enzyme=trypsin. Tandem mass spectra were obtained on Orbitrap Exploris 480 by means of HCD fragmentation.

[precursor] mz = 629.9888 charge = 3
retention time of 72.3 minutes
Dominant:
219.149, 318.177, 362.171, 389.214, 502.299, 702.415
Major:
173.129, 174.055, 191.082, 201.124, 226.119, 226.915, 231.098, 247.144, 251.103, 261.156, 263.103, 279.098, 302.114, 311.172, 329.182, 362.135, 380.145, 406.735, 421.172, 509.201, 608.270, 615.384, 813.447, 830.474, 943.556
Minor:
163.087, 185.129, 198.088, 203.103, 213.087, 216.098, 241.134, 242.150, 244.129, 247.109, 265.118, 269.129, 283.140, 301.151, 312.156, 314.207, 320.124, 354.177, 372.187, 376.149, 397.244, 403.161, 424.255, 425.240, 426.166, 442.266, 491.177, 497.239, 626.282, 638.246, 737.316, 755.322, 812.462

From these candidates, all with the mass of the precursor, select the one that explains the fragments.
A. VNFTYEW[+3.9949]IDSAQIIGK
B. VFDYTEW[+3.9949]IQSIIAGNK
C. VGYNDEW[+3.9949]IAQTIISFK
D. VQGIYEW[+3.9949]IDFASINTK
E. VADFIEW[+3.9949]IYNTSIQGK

VFDYTEW[+3.9949]IQSIIAGNK, choice B. Matched b and y ion counts: 0 for A, 12 for B, 0 for C, 0 for D and 0 for E.

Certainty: 0.90
Peak annotations: [(219.15, "a2"), (389.21, "y4"), (702.42, "y7"), (502.30, "y5"), (318.18, "y3"), (362.17, "b3"), (830.47, "y8"), (251.10, "internal DY-CO"), (813.45, "y8-NH3"), (247.14, "b2"), (231.10, "internal TE"), (362.14, "internal DYT-H2O"), (943.56, "y9"), (615.38, "y6"), (261.16, "y2"), (302.11, "internal EW[+3.9949]-H2O"), (329.18, "internal IQS"), (421.17, "internal TEW[+3.9949]"), (173.13, "internal SI-CO"), (311.17, "internal IQS-H2O"), (263.10, "internal FD"), (201.12, "internal SI"), (380.15, "internal DYT"), (279.10, "internal DY"), (406.74, "y8-H2O 2+"), (608.27, "b5-H2O"), (812.46, "y8-H2O"), (203.10, "internal TE-CO"), (247.11, "internal YT-H2O"), (314.21, "internal SII"), (213.09, "internal TE-H2O"), (244.13, "y2-NH3"), (320.12, "internal EW[+3.9949]"), (755.32, "b6"), (626.28, "b5"), (737.32, "b6-H2O"), (216.10, "internal QS"), (242.15, "internal IQ"), (265.12, "internal YT"), (372.19, "y4-NH3"), (185.13, "internal IA"), (403.16, "internal TEW[+3.9949]-H2O"), (426.17, "internal FDY"), (198.09, "internal QS-H2O"), (442.27, "internal IQSI"), (301.15, "y3-NH3")]